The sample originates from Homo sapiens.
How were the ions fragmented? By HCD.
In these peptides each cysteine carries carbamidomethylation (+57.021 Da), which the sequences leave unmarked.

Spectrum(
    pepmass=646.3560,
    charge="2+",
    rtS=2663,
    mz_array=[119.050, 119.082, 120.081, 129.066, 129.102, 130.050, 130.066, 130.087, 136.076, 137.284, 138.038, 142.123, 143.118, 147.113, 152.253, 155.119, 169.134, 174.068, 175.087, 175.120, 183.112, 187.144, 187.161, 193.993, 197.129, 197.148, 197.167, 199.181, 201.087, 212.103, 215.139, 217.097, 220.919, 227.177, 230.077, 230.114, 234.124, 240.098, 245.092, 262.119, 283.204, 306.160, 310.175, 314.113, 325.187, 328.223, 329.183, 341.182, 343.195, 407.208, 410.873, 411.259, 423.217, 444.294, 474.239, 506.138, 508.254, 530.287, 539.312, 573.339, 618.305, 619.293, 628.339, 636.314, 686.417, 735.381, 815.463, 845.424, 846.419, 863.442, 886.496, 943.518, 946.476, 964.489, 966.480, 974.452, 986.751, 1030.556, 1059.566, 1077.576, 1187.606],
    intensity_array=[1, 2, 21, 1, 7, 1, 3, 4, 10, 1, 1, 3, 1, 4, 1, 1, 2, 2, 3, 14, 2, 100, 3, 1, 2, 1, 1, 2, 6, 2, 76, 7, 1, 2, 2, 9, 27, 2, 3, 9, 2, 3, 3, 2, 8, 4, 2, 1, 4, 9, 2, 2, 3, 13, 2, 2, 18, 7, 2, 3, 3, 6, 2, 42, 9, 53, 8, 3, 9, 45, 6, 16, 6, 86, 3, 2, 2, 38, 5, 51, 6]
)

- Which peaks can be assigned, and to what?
  * 175.120 = y1
* 187.144 = a2
* 197.129 = b2-H2O
* 199.181 = internal LL-CO
* 212.103 = internal TQ-H2O
* 215.139 = b2
* 227.177 = internal LL
* 230.114 = internal TQ
* 306.160 = y2
* 325.187 = internal LTQ-H2O
* 328.223 = b3
* 329.183 = internal TQV
* 343.195 = internal LTQ
* 407.208 = y3
* 411.259 = b4-H2O
* 423.217 = y7-H2O^2
* 474.239 = y8-NH3^2
* 508.254 = y4
* 530.287 = y9-H2O^2
* 618.305 = y5-H2O
* 619.293 = y5-NH3
* 636.314 = y5
* 735.381 = y6
* 845.424 = y7-H2O
* 846.419 = y7-NH3
* 863.442 = y7
* 946.476 = y8-H2O
* 964.489 = y8
* 1059.566 = y9-H2O
* 1077.576 = y9

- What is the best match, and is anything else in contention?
  TLLTQVQTTMR
Est. probability: 0.99
Other contenders: nothing close

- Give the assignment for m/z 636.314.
  At m/z 636.314 the ion is y5, which denotes the last 5 residues (QTTMR), charge 1+.

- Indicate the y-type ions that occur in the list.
  y1, y2, y3, y4, y5, y6, y7, y8 and y9.

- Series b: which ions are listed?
  b2 and b3.